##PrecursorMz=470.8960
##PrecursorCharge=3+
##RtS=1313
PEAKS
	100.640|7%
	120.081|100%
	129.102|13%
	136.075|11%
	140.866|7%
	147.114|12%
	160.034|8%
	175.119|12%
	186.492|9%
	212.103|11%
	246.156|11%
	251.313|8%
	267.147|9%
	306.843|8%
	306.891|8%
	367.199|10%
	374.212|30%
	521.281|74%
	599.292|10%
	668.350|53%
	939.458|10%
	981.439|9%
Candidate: GTAQNGDVFFQAR [high]
PTMs: none | Formula: C61H91N19O20 | Precursor error: -1.8 ppm | Share of listed intensity explained: 70% | Bond coverage: 6 of 12 | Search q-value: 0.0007 | Neutral mass: 1409.666 Da | Residues the ladder does not order: G1-N5, G6-V8
Peak annotations:
immonium F 120.081
y1 175.119
b3-H2O 212.103
y2 246.156
y3 374.212
y4 521.281
y5 668.350
y8 939.458

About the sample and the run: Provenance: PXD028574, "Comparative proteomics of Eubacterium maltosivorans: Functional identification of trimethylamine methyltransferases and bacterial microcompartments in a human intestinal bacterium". This sample is of Eubacterium maltosivorans origin. Sample conditions: material: cells; medium: basal medium with 2.5 g/L peptone and 2.5 g/L yeast extract; treatment: carnitine; dose: 20 mM; time: late exponential phase. The sample was digested using trypsin. Instrument: Orbitrap Exploris 480 (fragmentation by HCD).